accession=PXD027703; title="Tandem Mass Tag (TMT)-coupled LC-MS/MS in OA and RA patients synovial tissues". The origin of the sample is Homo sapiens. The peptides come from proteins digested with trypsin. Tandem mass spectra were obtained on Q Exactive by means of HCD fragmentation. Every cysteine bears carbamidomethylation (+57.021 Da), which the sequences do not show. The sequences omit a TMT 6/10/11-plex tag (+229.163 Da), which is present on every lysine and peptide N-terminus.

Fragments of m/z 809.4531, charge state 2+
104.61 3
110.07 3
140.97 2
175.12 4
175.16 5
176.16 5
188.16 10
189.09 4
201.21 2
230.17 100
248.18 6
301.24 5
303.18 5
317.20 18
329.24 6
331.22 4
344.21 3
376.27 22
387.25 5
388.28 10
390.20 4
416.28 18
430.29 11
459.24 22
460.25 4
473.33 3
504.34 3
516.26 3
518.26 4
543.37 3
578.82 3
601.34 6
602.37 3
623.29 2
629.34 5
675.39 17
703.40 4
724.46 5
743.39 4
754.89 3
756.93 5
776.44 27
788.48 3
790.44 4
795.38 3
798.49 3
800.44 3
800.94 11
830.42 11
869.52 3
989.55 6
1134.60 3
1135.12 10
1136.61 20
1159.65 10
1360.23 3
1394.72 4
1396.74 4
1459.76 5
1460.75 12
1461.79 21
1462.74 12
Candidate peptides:
  GGDGINSIGGGQK (firm, 99%)
Monoisotopic mass: 1616.8888 Da | Precursor mass error: +1.8 ppm | Bonds covered: 9 of 12 | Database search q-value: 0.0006 | From protein: Procollagen-lysine,2-oxoglutarate 5-dioxygenase 2 (PLOD2, O00469) | Taxon: Homo sapiens | Order not shown by the fragments: G1-G2
Matched peaks: 376.27 = y1; 504.34 = y2; 675.39 = y5; 788.48 = y6; 989.55 = y8; 1159.65 = y10; 344.21 = b2; 459.24 = b3; 516.26 = b4; 629.34 = b5; 743.39 = b6; 830.42 = b7; 601.34 = y4-NH3; 800.44 = precursor-H2O^2; 800.94 = precursor-NH3^2; 230.17 = whole tag